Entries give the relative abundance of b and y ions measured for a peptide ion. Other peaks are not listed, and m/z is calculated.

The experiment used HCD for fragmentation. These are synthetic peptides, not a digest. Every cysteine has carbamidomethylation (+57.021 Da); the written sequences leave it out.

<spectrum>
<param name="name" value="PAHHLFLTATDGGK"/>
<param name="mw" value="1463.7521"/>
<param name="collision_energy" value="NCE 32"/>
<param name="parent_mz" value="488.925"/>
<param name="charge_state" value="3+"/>
<productMz>131.081 147.113 169.097 204.134 239.119 261.156 278.653 306.156 352.187 376.183 408.729 443.215 477.230 548.267 556.299 649.315 703.367 762.399 909.468</productMz>
<y>13 100 17 16 14 60 54 19 55 26 30 53 53 58 35 94 49 33 24</y>
<ion>"y3++" "y1" "b2" "y2" "y5++" "y3" "b5++" "b3" "b6++" "y4" "b7++" "b4" "y5" "y6" "b5" "y7" "b6" "y8" "y9"</ion>
</spectrum>

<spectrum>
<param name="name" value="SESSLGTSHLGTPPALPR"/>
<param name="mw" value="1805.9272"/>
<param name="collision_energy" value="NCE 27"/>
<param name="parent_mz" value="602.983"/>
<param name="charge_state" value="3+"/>
<productMz>175.119 217.082 272.172 277.176 304.114 325.703 376.227 385.256 391.146 456.293 504.230 529.809 553.346 561.251 573.325 579.275 623.849 650.398 652.359 708.902 751.446 752.418 795.934 808.468 860.455 886.390 921.552 999.474 1056.496 1058.611 1145.643 1157.543</productMz>
<y>1 46 4 3 7 33 1 2 2 1 2 5 13 2 5 1 4 30 43 19 4 24 100 22 1 1 8 1 1 2 1 6</y>
<ion>"y1" "b2" "y2" "y5++" "b3" "y6++" "y7++" "y3" "b4" "y4" "b5" "y10++" "y5" "b6" "y11++" "b12++" "y12++" "y6" "y13++" "y14++" "y7" "y15++" "y16++" "y8" "y17++" "b9" "y9" "b10" "b11" "y10" "y11" "b12"</ion>
</spectrum>

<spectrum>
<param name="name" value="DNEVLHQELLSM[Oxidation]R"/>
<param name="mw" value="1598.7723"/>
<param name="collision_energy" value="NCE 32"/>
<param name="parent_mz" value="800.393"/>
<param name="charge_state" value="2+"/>
<productMz>175.119 230.077 359.120 409.186 458.188 515.261 522.270 571.272 571.803 621.337 635.354 685.858 708.331 742.880 764.397 836.390 892.456 1029.515 1142.599 1191.600 1241.667</productMz>
<y>20 45 100 9 42 23 7 7 8 11 7 3 13 3 16 10 27 33 14 5 2</y>
<ion>"y1" "b2" "b3" "y3" "b4" "y8++" "y4" "b5" "y9++" "y10++" "y5" "y11++" "b6" "y12++" "y6" "b7" "y7" "y8" "y9" "b10" "y10"</ion>
</spectrum>

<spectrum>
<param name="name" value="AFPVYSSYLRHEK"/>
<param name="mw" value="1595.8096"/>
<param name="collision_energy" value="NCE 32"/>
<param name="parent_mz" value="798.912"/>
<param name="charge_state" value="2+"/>
<productMz>147.113 219.113 276.155 316.166 413.214 415.234 569.315 591.799 641.333 682.399 689.859 763.394 845.463 932.495 1019.527 1182.590 1184.610 1281.659 1378.711</productMz>
<y>32 11 6 15 7 5 7 24 7 6 100 12 7 17 45 61 10 14 26</y>
<ion>"y1" "b2" "y2" "b3" "y3" "b4" "y4" "y9++" "y10++" "y5" "y11++" "y12++" "y6" "y7" "y8" "y9" "b10" "y10" "y11"</ion>
</spectrum>

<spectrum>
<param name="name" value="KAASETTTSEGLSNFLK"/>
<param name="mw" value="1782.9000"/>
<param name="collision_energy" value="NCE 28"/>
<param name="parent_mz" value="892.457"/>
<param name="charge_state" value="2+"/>
<productMz>147.113 200.139 260.197 271.176 358.208 407.265 487.251 521.308 532.249 588.299 588.791 608.340 689.328 689.346 721.424 762.862 778.446 790.394 792.891 819.404 828.410 877.426 907.488 994.520 1006.469 1063.490 1095.568 1176.574 1196.616 1263.606 1297.663 1377.649 1426.706 1513.738 1524.718 1584.775 1637.802 1655.812</productMz>
<y>54 23 53 39 21 35 66 25 9 46 21 57 59 59 10 82 78 42 8 10 17 30 41 82 44 29 79 47 84 23 100 21 32 50 23 57 24 39</y>
<ion>"y1" "b2" "y2" "b3" "b4" "y3" "b5" "y4" "b11++" "b6" "b12++" "y5" "b14++" "b7" "y6" "b15++" "y7" "b8" "y15++" "b16++" "y16++" "b9" "y8" "y9" "b10" "b11" "y10" "b12" "y11" "b13" "y12" "b14" "y13" "y14" "b15" "y15" "b16" "y16"</ion>
</spectrum>

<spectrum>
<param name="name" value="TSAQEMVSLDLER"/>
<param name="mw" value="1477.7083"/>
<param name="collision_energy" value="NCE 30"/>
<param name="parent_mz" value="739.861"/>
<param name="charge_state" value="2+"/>
<productMz>175.119 189.087 260.124 304.162 388.183 417.246 517.225 532.273 645.357 648.266 732.389 747.334 831.457 962.498 1091.540 1219.599 1290.636</productMz>
<y>14 18 2 2 9 18 13 17 12 6 100 2 64 72 69 19 11</y>
<ion>"y1" "b2" "b3" "y2" "b4" "y3" "b5" "y4" "y5" "b6" "y6" "b7" "y7" "y8" "y9" "y10" "y11"</ion>
</spectrum>

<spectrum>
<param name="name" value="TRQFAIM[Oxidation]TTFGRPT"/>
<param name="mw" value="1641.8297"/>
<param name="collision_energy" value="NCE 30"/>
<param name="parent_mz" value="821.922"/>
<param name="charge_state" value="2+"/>
<productMz>217.118 258.156 386.215 430.241 577.309 604.320 678.357 713.867 717.404 762.393 771.398 779.405 926.440 1110.561 1257.630 1385.688</productMz>
<y>68 33 8 11 19 11 14 100 13 38 49 14 11 14 10 13</y>
<ion>"y2" "b2" "b3" "y4" "y5" "b5" "y6" "b12++" "b6" "b13++" "y13++" "y7" "y8" "y10" "y11" "y12"</ion>
</spectrum>

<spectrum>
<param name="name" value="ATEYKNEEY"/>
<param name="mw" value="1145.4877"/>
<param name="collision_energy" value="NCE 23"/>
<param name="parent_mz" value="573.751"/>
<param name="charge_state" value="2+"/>
<productMz>173.092 182.081 302.135 311.124 354.172 418.693 423.187 440.166 465.198 483.214 487.709 538.233 554.209 593.293 682.304 707.336 836.378 845.368 965.421 974.410 1075.458</productMz>
<y>51 100 10 6 1 3 1 1 6 18 8 13 2 2 10 2 9 22 34 30 2</y>
<ion>"b2" "y1" "b3" "y2" "b6++" "b7++" "y6++" "y3" "b4" "b8++" "y7++" "y8++" "y4" "b5" "y5" "b6" "b7" "y6" "b8" "y7" "y8"</ion>
</spectrum>

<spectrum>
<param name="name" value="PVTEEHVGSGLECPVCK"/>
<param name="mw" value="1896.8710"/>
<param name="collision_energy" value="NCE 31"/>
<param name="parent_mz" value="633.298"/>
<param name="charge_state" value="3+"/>
<productMz>147.113 197.128 252.136 298.176 307.143 347.164 396.698 406.212 425.209 427.219 503.265 556.261 618.299 663.295 671.816 693.320 698.314 851.382 900.916 905.422 962.443 1049.475 1106.497 1205.565 1395.621</productMz>
<y>35 63 5 9 64 64 15 8 11 6 66 22 15 46 27 45 21 100 36 11 30 18 76 27 10</y>
<ion>"y1" "b2" "y4++" "b3" "y2" "b6++" "b7++" "y3" "b8++" "b4" "y4" "b5" "b12++" "y5" "y12++" "b6" "b13++" "y15++" "y16++" "y7" "y8" "y9" "y10" "y11" "b13"</ion>
</spectrum>

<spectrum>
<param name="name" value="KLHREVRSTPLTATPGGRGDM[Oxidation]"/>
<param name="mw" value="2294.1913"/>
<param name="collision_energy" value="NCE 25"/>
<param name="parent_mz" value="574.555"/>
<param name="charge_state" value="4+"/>
<productMz>127.087 166.053 281.080 353.153 402.235 403.677 439.195 439.930 473.612 489.719 497.291 530.974 551.224 582.332 608.246 653.373 659.391 664.389 705.298 709.915 723.039 745.434 795.957 806.346 877.383 978.431</productMz>
<y>1 1 1 100 1 10 1 2 9 1 13 32 1 1 6 1 6 1 52 11 1 40 27 2 1 1</y>
<ion>"b3+++" "y1" "y2" "y7++" "b10+++" "y8++" "y9++" "b11+++" "b12+++" "y10++" "b13+++" "b14+++" "y5" "b16+++" "y6" "b18+++" "b11++" "b5" "y7" "b12++" "y20+++" "b13++" "b14++" "y8" "y9" "y10"</ion>
</spectrum>

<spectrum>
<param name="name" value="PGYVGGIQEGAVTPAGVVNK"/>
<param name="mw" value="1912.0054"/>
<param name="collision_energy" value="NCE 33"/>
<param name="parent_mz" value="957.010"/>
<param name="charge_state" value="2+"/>
<productMz>147.113 155.081 261.156 318.145 360.224 417.213 459.293 474.235 516.314 531.256 587.351 635.344 644.340 684.404 772.399 785.452 884.520 901.441 955.557 958.463 1012.579 1029.500 1128.568 1141.621 1229.616 1269.680 1382.764 1439.785 1454.727 1496.807 1553.796 1595.875</productMz>
<y>13 42 49 100 42 28 7 10 24 24 6 1 21 95 13 38 9 11 6 5 22 12 14 14 17 12 3 5 4 14 3 2</y>
<ion>"y1" "b2" "y2" "b3" "y3" "b4" "y4" "b5" "y5" "b6" "y6" "y13++" "b7" "y7" "b8" "y8" "y9" "b9" "y10" "b10" "y11" "b11" "b12" "y12" "b13" "y13" "y14" "y15" "b16" "y16" "b17" "y17"</ion>
</spectrum>

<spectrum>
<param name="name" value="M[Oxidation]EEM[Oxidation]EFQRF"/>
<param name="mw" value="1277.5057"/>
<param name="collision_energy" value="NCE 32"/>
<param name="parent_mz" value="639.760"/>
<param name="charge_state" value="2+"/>
<productMz>166.086 277.085 322.187 406.128 437.200 450.246 501.721 553.163 557.221 566.242 597.314 682.206 726.357 829.274 873.392 1002.435 1131.478</productMz>
<y>26 72 50 53 5 70 3 4 6 5 100 6 95 2 83 75 23</y>
<ion>"y1" "b2" "y2" "b3" "y6++" "y3" "y7++" "b4" "b8++" "y8++" "y4" "b5" "y5" "b6" "y6" "y7" "y8"</ion>
</spectrum>

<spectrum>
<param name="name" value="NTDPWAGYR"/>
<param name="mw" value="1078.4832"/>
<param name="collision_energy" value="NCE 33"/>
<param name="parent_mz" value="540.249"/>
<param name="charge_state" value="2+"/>
<productMz>175.119 216.098 331.125 338.182 375.190 395.204 428.178 432.704 466.241 652.320 749.373 864.400 965.448</productMz>
<y>5 22 2 1 21 10 1 1 18 16 100 18 2</y>
<ion>"y1" "b2" "b3" "y2" "y6++" "y3" "b4" "y7++" "y4" "y5" "y6" "y7" "y8"</ion>
</spectrum>

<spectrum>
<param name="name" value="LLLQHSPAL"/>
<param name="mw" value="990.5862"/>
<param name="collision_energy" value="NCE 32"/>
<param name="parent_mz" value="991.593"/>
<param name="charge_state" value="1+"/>
<productMz>227.175 300.192 340.259 387.224 468.318 524.283 605.377 692.409 765.425</productMz>
<y>19 14 9 9 8 41 34 100 7</y>
<ion>"b2" "y3" "b3" "y4" "b4" "y5" "b5" "b6" "y7"</ion>
</spectrum>